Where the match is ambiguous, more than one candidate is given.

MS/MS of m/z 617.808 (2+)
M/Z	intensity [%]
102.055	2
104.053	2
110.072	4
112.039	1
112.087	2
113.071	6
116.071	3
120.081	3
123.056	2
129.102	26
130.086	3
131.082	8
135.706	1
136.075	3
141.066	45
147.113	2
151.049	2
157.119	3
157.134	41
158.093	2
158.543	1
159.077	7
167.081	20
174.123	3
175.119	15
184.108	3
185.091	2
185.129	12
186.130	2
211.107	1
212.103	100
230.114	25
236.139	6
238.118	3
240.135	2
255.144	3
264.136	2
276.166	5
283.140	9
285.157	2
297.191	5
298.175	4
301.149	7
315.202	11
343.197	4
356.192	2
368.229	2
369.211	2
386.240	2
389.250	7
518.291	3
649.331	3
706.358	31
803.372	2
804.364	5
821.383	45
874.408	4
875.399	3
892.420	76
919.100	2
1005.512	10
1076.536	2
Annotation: 175.12 [y1+], 276.17 [y2+], 389.25 [y3+], 518.29 [y4+], 649.33 [y5+], 706.36 [y6+], 821.38 [y7+], 892.42 [y8+], 1005.51 [y9+], 1076.54 [y10+], 159.08 [b2+], 230.11 [b3+], 343.20 [b4+], 158.09 [y1-NH3+], 803.37 [y7-H2O+], 804.36 [y7-NH3+], 874.41 [y8-H2O+], 875.40 [y8-NH3+], 141.07 [b2-H2O+], 212.10 [b3-H2O+], 131.08 [a2+], 315.20 [a4+], 157.13 [internal AI-CO], 185.13 [internal AI], 102.06 [immonium E], 104.05 [immonium M], 112.09 [immonium R-NH3], 186.13 [internal AI iso1]
Proposed sequence: GTAIAN(+0.98)GMELTR
Assignment confidence: 0.99
Calculated mass: 1233.6023 Da; Matched intensity: 77%; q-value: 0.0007; From protein: Probable cytosol aminopeptidase (pepA, Q0K7F5); Organism: Cupriavidus necator; Neutral mass: 1233.601 Da; Stretches of unproven order: G1-T2

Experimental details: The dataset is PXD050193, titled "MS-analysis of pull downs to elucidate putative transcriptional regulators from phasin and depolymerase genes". The material is from Cupriavidus necator H16. The sample: strain: Re2058/pCB113 (derived from H16); material: promoter pull-down eluate from crude protein extract; medium: mineral salts medium with canola oil and urea; treatment: promoter DNA pull-down. The digest was prepared with trypsin. Mass spectrometer: Q Exactive HF. The software merged each recognised isotope cluster into one peak at charge 1.